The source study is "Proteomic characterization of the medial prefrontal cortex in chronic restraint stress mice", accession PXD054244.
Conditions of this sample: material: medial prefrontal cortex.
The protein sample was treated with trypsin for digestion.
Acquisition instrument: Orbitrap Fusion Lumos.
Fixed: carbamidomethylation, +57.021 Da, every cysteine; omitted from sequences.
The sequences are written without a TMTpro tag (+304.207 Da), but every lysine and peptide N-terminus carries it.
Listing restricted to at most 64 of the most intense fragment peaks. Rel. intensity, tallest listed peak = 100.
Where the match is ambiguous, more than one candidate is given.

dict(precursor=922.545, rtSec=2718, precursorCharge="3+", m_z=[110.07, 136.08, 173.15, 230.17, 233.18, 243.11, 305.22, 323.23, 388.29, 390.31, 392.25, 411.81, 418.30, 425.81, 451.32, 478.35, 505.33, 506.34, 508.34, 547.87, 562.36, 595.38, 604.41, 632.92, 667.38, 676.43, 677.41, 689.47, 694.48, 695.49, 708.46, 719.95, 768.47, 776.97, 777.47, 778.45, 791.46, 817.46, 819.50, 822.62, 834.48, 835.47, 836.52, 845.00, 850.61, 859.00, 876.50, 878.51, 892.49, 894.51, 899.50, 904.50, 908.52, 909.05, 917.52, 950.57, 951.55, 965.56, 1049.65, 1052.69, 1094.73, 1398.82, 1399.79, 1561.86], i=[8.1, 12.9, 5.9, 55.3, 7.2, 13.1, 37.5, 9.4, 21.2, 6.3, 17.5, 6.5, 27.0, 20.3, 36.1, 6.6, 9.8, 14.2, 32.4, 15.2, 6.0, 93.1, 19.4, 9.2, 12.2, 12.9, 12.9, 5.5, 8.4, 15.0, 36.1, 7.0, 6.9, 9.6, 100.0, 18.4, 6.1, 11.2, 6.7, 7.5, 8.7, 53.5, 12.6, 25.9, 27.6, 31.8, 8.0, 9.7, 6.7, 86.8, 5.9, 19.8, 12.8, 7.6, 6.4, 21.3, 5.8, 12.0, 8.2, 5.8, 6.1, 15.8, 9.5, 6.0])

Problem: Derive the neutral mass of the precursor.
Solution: Result 2764.613 Da; calc: (m/z − 1.00728) × 3.

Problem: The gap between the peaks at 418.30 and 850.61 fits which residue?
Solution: The two peaks differ by 432.31; this matches lysine (K) with a TMTpro tag, residue mass 432.30.

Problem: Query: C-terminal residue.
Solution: Lysine, symbol K.

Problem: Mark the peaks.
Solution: 136.08 imm. Y, 243.11 int(NQ), 305.22 whole tag, 390.31 a1, 418.30 b1, 425.81 b2^2, 451.32 y1, 508.34 y2, 547.87 b4^2, 595.38 y3, 604.41 b5^2, 632.92 b6^2, 676.43 b7^2, 708.46 y4, 719.95 b8^2, 768.47 b9-H2O^2, 777.47 b9^2, 819.50 y5-NH3, 822.62 a2, 836.52 y5, 850.61 b2, 859.00 b10^2, 908.52 b11^2, 950.57 y6, 965.56 b12^2, 1094.73 b4

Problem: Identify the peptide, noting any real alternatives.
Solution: LKPFLGSSDYVNQISGK - confident

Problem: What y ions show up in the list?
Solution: y1, y2, y3, y4, y5 and y6.

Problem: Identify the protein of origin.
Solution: Oxysterol-binding protein-related protein 8 (Osbpl8, B9EJ86), residues 608 to 624.

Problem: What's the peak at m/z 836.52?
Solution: m/z 836.52 is assigned as y5, that is, the last 5 residues (QISGK), charge 1+.

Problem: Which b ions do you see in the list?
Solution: b1, b2, b4, b5, b6, b7, b8, b9, b10, b11 and b12.